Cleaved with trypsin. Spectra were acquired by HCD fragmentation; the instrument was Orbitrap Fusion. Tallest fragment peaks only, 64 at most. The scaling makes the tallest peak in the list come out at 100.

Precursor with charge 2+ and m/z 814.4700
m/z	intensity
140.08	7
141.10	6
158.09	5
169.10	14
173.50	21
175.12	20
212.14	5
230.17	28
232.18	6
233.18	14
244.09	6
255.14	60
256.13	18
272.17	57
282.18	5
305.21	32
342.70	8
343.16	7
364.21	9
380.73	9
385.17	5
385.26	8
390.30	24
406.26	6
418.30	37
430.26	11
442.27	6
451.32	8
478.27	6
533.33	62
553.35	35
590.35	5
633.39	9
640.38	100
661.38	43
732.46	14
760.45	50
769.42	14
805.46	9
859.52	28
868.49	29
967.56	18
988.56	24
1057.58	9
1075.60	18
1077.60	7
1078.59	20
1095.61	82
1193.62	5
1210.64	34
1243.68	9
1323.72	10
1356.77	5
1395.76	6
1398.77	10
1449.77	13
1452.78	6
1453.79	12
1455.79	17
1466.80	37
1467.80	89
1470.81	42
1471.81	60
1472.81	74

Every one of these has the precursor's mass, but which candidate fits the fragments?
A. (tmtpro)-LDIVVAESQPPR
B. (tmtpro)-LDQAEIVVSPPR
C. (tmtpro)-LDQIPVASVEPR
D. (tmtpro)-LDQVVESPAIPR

The answer is (tmtpro)-LDQVVESPAIPR, option D. Ion matches (b and y): 7 for A, 9 for B, 9 for C and 19 for D.

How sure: confident, 99%
Peak assignments:
- 141.10: internal PA-CO
- 158.09: y1-NH3
- 169.10: internal PA
- 175.12: y1
- 244.09: internal DQ
- 255.14: y2-NH3
- 256.13: internal SPA
- 272.17: y2
- 282.18: internal PAI
- 305.21: whole tag
- 343.16: internal DQV
- 385.17: internal ESPA
- 385.26: y3
- 390.30: a1
- 418.30: b1
- 533.33: b2
- 553.35: y5
- 633.39: a3
- 640.38: y6
- 661.38: b3
- 732.46: a4
- 760.45: b4
- 769.42: y7
- 805.46: prec-H2O^2+
- 859.52: b5
- 868.49: y8
- 967.56: y9
- 988.56: b6
- 1057.58: b7-H2O
- 1075.60: b7
- 1077.60: y10-H2O
- 1078.59: y10-NH3
- 1095.61: y10
- 1193.62: y11-NH3
- 1210.64: y11
- 1243.68: b9
- 1356.77: b10